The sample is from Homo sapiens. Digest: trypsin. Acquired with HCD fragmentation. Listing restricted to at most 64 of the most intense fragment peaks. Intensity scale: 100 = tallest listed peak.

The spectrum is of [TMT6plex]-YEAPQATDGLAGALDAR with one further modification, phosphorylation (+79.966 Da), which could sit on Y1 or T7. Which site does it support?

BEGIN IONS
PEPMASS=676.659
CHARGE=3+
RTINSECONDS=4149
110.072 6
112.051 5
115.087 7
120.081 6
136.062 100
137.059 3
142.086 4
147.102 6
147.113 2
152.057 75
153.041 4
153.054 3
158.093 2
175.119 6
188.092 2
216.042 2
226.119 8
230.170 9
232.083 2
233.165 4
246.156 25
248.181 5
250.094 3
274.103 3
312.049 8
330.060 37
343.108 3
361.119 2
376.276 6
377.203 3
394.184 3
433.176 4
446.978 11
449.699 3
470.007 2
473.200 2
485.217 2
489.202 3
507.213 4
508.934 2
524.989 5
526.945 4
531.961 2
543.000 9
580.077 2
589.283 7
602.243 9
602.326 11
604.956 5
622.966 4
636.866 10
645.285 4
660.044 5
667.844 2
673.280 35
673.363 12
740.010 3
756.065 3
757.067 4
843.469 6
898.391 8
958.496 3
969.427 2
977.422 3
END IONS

Modified at Y1: [TMT6plex]-Y[Phospho]EAPQATDGLAGALDAR. With the modification on Y1 there is a fit to b2 at 602.243, b3 at 673.280 and b5 at 898.391; with it on T7 there is not.

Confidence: 99%
Matched peaks:
158.093	y1-NH3
175.119	y1
216.042	imm Y(ph)
230.170	cleaved tag
246.156	y2
274.103	int TDG
473.200	b1
602.243	b2
602.326	y6
645.285	a3
673.280	b3
673.363	y7
843.469	y9
898.391	b5
958.496	y10
969.427	b6